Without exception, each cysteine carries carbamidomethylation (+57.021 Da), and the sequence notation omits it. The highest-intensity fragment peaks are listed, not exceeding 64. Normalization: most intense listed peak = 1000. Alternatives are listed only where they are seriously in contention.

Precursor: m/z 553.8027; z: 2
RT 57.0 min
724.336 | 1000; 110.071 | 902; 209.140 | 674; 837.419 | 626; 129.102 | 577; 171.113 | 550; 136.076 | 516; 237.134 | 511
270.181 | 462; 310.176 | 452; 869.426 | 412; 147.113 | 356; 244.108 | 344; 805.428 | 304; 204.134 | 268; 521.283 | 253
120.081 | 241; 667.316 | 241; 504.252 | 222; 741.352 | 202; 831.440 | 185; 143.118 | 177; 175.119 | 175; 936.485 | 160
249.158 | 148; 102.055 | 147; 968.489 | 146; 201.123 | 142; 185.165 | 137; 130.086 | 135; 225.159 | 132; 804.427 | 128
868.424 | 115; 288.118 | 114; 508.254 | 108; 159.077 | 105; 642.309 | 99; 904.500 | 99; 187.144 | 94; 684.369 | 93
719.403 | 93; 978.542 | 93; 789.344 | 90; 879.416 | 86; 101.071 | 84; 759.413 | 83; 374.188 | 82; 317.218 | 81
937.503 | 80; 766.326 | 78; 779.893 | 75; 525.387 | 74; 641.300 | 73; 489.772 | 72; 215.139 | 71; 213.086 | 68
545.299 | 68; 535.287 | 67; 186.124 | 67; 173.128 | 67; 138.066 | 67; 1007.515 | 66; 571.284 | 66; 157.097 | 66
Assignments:
175.119  y_1
504.252  y_5
667.316  y_6
724.336  y_7
837.419  y_8
936.485  y_9
171.113  b_2
270.181  b_3
143.118  a_2
101.071  imm(Q)
136.076  imm(Y)
Ranked matches:
1. VAVIGYGSQGR (99%)
Mods: none; Calculated monoisotopic mass: 1105.5880 Da; Mass error: +2.6 ppm; Explained intensity: 31%; Bonds covered: 6 of 10; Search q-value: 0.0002; Order taken from the database: V1-A2, G7-G10

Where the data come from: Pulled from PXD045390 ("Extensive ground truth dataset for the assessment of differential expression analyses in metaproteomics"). The protease used was trypsin. For these measurements the instrument was Orbitrap Exploris 480 and fragmentation was done by HCD.